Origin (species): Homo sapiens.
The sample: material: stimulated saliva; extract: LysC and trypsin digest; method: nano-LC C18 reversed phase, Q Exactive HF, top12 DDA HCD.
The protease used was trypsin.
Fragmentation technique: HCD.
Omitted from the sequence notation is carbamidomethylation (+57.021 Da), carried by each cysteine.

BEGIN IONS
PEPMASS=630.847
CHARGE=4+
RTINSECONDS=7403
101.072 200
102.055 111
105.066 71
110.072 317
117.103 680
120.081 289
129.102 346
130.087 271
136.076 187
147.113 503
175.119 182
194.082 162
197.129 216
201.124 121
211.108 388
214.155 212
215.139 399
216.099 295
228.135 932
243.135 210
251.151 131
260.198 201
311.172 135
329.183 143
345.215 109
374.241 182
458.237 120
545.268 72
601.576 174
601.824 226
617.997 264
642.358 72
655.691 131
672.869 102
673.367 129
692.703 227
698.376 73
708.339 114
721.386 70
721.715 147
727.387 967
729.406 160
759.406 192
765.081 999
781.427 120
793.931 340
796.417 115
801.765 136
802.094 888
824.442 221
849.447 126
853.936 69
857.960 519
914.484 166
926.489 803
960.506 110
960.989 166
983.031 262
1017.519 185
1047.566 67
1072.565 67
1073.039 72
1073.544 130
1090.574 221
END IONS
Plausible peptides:
1) VQISQLHQEIQRLQSQTENLK (99%)
Formula: C107H182N34O36
Calculated mass: 2519.3456 Da
Matched intensity: 62%
Cleavages seen: 13 of 20
Protein's organism: Homo sapiens
Assigned peaks: 147.11 (y(1)) | 260.20 (y(2)) | 374.24 (y(3)) | 672.87 (y(11)++) | 729.41 (y(12)++) | 793.93 (y(13)++) | 857.96 (y(14)++) | 926.49 (y(15)++) | 618.00 (y(15)+++) | 983.03 (y(16)++) | 655.69 (y(16)+++) | 698.38 (y(17)+++) | 1090.57 (y(18)++) | 727.39 (y(18)+++) | 765.08 (y(19)+++) | 228.14 (b(2)) | 673.37 (b(17)+++) | 129.10 (y(1)-H2O) | 130.09 (y(1)-NH3) | 849.45 (y(14)-NH3++) | 211.11 (b(2)-NH3) | 201.12 (internal IS) | 215.14 (internal EI-CO) | 216.10 (internal SQ) | 243.14 (internal EI) | 251.15 (internal LH) | 311.17 (internal QIS-H2O) | 329.18 (internal QIS) | 101.07 (Q immonium) | 102.06 (E immonium) | 110.07 (H immonium)